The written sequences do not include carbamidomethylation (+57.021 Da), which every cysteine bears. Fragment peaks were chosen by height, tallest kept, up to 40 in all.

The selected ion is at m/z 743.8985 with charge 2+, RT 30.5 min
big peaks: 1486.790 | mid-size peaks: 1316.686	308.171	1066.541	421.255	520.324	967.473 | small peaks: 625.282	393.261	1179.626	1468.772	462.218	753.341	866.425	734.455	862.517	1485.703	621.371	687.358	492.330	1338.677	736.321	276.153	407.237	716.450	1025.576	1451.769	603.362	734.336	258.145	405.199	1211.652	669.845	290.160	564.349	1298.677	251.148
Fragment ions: 276.153 (y2); 405.199 (y3); 462.218 (y4); 625.282 (y5); 753.341 (y6); 866.425 (y7); 967.473 (y8); 1066.541 (y9); 1179.626 (y10); 1316.686 (y11); 687.358 (y12++); 308.171 (b3); 421.255 (b4); 520.324 (b5); 621.371 (b6); 734.455 (b7); 862.517 (b8); 1025.576 (b9); 258.145 (y2-H2O); 736.321 (y6-NH3); 1298.677 (y11-H2O); 290.160 (b3-H2O); 603.362 (b6-H2O); 716.450 (b7-H2O); 393.261 (a4); 492.330 (a5); 1486.790 (prec); 251.148 (internal-HL); 407.237 (internal-GHLV)
Peptide: LGHLVTLQYGEEK
Conf.: near certain
Also possible: none in contention
Calculated mass: 1485.7827 Da
Mass error: -0.2 ppm
Intensity explained: 94%
Cleavages seen: 11 of 12
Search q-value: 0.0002
Protein match: Large ribosomal subunit protein bL25 (rplY, B8GZU9)
Organism: Caulobacter vibrioides
Measured neutral mass: 1485.782 Da
Termini: one end was not made by the enzyme

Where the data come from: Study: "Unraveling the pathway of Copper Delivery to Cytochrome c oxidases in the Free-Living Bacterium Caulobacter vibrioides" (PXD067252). Species: Caulobacter vibrioides NA1000. Proteins were digested with trypsin. Data acquired on timsTOF Pro.